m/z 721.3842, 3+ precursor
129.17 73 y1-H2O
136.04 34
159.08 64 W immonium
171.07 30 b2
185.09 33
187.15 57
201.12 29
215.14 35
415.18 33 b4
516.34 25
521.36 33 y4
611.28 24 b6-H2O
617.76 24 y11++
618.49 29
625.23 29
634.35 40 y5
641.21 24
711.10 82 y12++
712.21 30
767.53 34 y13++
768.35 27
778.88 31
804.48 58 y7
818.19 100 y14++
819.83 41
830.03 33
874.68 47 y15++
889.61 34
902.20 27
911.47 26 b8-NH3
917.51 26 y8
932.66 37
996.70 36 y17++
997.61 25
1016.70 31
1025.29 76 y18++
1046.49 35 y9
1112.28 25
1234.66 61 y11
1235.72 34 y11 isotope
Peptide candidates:
1. LGEDITLWGMELGLLSMRK (near certain, 99%)
Modified residues: none
Elemental formula: C96H160N24O28S2
Theoretical neutral mass: 2161.1275 Da
Precursor mass error: +1.5 ppm
Share of listed intensity explained: 59%
Bonds covered: 12 of 18
Species: Mus musculus
Neutral mass: 2161.131 Da
Residues the ladder does not order: E3-D4, G9-M10, G13-L14, S16-K19

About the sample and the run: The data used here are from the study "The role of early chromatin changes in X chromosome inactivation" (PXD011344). Organism(s): Mus musculus. Conditions of this sample: strain: TX1072 female embryonic stem cell line or derived clone; material: embryonic stem cell nuclear extract; extract: anti-FLAG immunoprecipitation, on-bead digest. The peptides result from digestion with trypsin. Fragment spectra were generated by HCD and measured on Orbitrap Fusion. Fragment m/z values are accurate only to about 0.5.